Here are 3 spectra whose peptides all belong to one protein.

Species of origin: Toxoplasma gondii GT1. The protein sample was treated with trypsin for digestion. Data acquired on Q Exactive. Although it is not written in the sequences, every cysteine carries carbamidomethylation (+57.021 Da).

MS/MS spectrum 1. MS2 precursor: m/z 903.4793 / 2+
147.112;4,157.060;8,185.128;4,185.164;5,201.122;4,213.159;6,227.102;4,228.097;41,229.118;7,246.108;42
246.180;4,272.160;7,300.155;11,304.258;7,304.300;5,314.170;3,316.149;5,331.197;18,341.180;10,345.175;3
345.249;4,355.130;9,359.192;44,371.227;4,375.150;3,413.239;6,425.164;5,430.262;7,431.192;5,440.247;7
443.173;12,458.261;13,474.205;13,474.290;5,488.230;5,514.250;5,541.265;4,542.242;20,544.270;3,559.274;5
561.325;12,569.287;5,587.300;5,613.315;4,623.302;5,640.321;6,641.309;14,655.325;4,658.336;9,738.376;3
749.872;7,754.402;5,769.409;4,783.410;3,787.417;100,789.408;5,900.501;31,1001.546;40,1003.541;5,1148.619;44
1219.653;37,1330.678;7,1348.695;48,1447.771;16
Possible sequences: {"SSALVEAFTLPESEVVK": "very strong"}
Annotated peaks: 147.11 (y1) | 157.06 (b2-H2O) | 185.13 (int AL) | 185.16 (int LV-CO) | 201.12 (int VE-CO) | 213.16 (int LV) | 227.10 (int PE) | 228.10 (b3-H2O) | 229.12 (int VE) | 246.11 (b3) | 246.18 (y2) | 272.16 (int SAL) | 300.16 (int VEA) | 316.15 (int SEV) | 331.20 (a4) | 341.18 (b4-H2O) | 345.25 (y3) | 359.19 (b4) | 371.23 (int SALV) | 413.24 (int ALVE) | 430.26 (a5) | 440.25 (b5-H2O) | 443.17 (int PESE) | 458.26 (b5) | 474.29 (y4) | 542.24 (int PESEV) | 561.33 (y5) | 569.29 (b6-H2O) | 587.30 (b6) | 641.31 (int PESEVV) | 658.34 (b7) | 769.41 (y7-H2O) | 787.42 (y7) | 900.50 (y8) | 1001.55 (y9) | 1148.62 (y10) | 1219.65 (y11) | 1330.68 (y12-H2O) | 1348.70 (y12) | 1447.77 (y13)

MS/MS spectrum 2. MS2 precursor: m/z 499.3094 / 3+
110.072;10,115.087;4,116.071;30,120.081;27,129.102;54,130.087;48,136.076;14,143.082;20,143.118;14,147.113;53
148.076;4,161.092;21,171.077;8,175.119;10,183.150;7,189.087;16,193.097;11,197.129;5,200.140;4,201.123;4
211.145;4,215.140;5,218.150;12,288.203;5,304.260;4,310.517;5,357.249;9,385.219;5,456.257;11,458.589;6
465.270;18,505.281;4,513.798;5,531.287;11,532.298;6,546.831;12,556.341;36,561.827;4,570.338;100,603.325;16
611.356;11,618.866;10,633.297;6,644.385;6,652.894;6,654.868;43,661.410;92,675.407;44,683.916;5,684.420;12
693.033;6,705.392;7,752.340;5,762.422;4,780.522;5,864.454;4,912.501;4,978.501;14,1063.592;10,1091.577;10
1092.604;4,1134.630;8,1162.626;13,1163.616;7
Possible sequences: {"RVEAFLGRPLPLK": "very strong"}
Annotated peaks: 120.08 (b2-NH3 2+) | 129.10 (y1-H2O) | 130.09 (y1-NH3) | 147.11 (y1) | 183.15 (int PL-CO) | 211.15 (int PL) | 357.25 (y3) | 385.22 (b3) | 456.26 (b4) | 465.27 (b8 2+) | 505.28 (b9-NH3 2+) | 513.80 (b9 2+) | 561.83 (b10-NH3 2+) | 570.34 (b10 2+) | 603.33 (b5) | 618.87 (b11 2+) | 661.41 (y12-H2O 2+) | 675.41 (b12 2+) | 912.50 (b8-NH3)

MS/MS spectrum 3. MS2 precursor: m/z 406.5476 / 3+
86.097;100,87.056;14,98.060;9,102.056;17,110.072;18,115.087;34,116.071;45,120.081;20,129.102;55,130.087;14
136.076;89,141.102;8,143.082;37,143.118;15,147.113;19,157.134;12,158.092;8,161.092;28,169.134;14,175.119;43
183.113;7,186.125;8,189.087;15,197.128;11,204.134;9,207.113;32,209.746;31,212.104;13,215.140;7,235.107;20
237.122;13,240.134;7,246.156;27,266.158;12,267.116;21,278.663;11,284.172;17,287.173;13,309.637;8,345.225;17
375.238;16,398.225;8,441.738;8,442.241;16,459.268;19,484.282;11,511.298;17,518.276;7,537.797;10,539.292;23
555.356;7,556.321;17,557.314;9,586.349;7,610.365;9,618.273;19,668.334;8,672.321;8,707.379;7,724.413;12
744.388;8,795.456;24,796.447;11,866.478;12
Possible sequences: {"STYAANVNIHK": "very strong"}
Annotated peaks: 86.10 (L/I immonium) | 87.06 (N immonium) | 110.07 (H immonium) | 129.10 (y1-H2O) | 130.09 (y1-NH3) | 136.08 (Y immonium) | 147.11 (y1) | 161.09 (a2) | 189.09 (b2) | 284.17 (y2) | 398.23 (y7 2+) | 511.30 (y4) | 610.37 (y5) | 707.38 (y6-NH3) | 724.41 (y6) | 795.46 (y7) | 866.48 (y8)

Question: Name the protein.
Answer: WD domain, G-beta repeat-containing protein (TGGT1_311400, S7UT11).